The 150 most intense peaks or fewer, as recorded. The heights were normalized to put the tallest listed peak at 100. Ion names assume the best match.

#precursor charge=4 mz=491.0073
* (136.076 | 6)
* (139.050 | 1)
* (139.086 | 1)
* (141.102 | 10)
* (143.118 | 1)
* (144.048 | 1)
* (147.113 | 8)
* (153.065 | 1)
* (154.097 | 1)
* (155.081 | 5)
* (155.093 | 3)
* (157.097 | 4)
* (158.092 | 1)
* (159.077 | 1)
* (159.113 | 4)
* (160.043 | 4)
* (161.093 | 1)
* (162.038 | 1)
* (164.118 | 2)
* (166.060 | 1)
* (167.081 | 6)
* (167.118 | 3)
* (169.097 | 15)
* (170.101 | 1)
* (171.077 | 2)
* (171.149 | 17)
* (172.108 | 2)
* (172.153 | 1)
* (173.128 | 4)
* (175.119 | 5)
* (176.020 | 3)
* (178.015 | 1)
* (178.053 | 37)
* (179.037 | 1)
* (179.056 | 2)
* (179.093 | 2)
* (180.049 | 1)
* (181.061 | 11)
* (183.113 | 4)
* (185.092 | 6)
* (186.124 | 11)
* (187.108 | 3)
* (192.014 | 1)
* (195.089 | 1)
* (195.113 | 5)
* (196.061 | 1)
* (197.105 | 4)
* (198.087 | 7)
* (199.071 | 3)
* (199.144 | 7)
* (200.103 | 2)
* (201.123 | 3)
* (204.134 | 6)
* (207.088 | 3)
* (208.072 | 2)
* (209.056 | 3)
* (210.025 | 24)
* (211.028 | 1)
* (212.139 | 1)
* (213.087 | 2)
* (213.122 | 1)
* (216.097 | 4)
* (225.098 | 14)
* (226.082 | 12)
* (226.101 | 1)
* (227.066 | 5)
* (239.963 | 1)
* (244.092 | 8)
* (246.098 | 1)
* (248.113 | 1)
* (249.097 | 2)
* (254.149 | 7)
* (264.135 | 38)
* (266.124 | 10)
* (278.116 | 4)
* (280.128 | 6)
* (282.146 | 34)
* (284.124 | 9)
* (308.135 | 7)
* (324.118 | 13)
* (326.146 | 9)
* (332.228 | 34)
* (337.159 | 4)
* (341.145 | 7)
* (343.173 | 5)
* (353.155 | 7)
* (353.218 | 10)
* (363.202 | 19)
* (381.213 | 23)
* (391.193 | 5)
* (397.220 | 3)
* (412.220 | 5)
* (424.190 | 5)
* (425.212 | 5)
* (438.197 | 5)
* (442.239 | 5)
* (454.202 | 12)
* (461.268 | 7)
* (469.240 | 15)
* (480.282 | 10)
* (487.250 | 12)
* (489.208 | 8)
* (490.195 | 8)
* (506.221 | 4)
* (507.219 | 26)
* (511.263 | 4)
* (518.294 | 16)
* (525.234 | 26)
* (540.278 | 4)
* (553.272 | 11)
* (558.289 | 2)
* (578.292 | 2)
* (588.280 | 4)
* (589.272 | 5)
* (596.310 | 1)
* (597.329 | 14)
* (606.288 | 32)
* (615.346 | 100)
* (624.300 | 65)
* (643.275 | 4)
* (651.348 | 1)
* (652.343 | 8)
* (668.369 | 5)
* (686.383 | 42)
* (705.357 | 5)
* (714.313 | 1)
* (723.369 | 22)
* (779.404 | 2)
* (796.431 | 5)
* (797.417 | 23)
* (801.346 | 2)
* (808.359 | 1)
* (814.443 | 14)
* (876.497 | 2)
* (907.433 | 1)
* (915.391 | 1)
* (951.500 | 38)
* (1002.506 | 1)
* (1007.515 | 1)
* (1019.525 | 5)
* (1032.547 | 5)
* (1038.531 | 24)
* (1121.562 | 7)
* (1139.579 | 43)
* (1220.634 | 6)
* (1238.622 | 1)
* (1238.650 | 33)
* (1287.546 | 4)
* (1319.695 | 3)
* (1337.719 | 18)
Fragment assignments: 615.346 = y5, 624.300 = b6, 1139.579 = y10, 686.383 = y6, 951.500 = y8, 264.135 = int PPS-H2O, 332.228 = y2, 282.146 = int PPS, 1238.650 = y11, 606.288 = b6-H2O, 507.219 = b5-H2O, 525.234 = b5, 1038.531 = y9, 381.213 = int PPSV, 797.417 = y7-NH3, 723.369 = b7, 1337.719 = y12, 171.149 = int VV-CO, 518.294 = y4, 169.097 = int AP, 225.098 = int SH, 597.329 = y5-H2O, 814.443 = y7, 324.118 = b3-NH3, 454.202 = int TSHQ, 226.082 = b2-H2O, 186.124 = y1-H2O, 266.124 = int HQ, 480.282 = int PPSVV, 141.102 = int AP-CO, 326.146 = int TSH, 284.124 = int PGE, 244.092 = b2, 1121.562 = y10-H2O, 353.155 = int SHQ, 308.135 = int TSH-H2O, 199.144 = int VV, 341.145 = b3, 461.268 = y3, 204.134 = y1, 1220.634 = y11-H2O, 167.081 = int PS-H2O, 185.092 = int PS, 425.212 = int VTSH, 195.113 = int PP, 796.431 = y7-H2O, 155.081 = int PG, 438.197 = b4, 705.357 = b7-H2O, 227.066 = b2-NH3, 412.220 = int PGEK, 668.369 = y6-H2O, 173.128 = int VT-CO, 157.097 = int PS-CO, 337.159 = int HQA, 183.113 = int VT-H2O, 197.105 = int SH-CO, 511.263 = y9-NH3 2+, 216.097 = a2, 201.123 = int VT, 187.108 = y1-NH3, 207.088 = int SH-H2O, 167.118 = int PP-CO, 1319.695 = y12-H2O, 213.087 = int DP, 172.108 = int QA-CO, 200.103 = int QA, 172.153 = int VV-CO M+1, 226.101 = int SH M+1, 170.101 = int AP M+1
Candidate: QDPPSVVVTSHQAPGEKK(cam), 0.45; QDPPSVVVTSHQAPGEK(cam)K, 0.30
The fragments leave the site open.
Neutral mass: 1960.000 Da

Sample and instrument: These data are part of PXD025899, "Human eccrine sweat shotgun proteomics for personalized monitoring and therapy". Sample species: Homo sapiens. enzyme=trypsin. Tandem mass spectra were obtained on Q Exactive Plus. These are deconvoluted peaks, so an ion of higher charge, the precursor included, can appear at its 1+ m/z.